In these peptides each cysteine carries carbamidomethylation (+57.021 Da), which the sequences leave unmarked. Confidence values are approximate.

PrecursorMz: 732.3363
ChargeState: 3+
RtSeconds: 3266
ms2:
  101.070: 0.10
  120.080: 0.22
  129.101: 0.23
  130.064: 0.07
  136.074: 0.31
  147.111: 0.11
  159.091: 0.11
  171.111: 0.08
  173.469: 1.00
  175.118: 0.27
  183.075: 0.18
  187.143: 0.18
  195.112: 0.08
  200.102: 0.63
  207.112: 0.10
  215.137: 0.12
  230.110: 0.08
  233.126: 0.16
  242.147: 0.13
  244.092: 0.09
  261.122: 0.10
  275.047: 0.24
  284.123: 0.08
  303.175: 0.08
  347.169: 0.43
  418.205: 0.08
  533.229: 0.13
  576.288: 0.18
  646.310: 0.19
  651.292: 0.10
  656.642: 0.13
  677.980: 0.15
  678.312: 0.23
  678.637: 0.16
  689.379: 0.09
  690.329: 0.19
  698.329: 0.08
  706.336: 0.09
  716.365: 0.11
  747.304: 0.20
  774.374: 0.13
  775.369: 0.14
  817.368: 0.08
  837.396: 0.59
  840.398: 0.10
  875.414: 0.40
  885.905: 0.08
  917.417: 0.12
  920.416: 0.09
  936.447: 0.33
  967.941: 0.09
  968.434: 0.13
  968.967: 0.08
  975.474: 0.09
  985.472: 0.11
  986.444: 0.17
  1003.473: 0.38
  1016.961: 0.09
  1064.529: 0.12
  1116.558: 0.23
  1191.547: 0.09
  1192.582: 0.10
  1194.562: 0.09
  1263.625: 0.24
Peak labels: y(1) (175.118), y(2) (303.175), y(4) (576.288), y(5) (690.329), y(6) (837.396), y(8) (1064.529), y(14) 2+ (917.417), y(15) 2+ (967.941), y(16) 3+ (677.980), b(2) (261.122), a(2) (233.126), imm Q (101.070), imm F (120.080), imm Y (136.074), y(16) 3+ 13C (678.312), y(15) 2+ 13C (968.434)
Proposed sequence: YPTM[+15.9949]YSDKEQVFNCIQR (very strong)
PTMs: oxidation on M4
Chemical formula: C95H143N25O31S2
Theoretical neutral mass: 2193.9823 Da
Intensity explained: 27%
Bond coverage: 9 of 16
Probably co-isolated: AQFLQTQLDNER/2 at m/z 731.87, with b(2) (200.102), b(3) (347.169), y(3) (418.205), y(4) (533.229), y(5) (646.310), y(7) (875.414), y(8) (1003.473), y(9) (1116.558), y(10) (1263.625)

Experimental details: The material is from Labeo rohita. Sample details: material: intestine tissue; treatment: vehicle (PBS injection); time: 48 hours post infection. Enzymatic digestion was performed using trypsin. Instrument and fragmentation method: Orbitrap Fusion, HCD.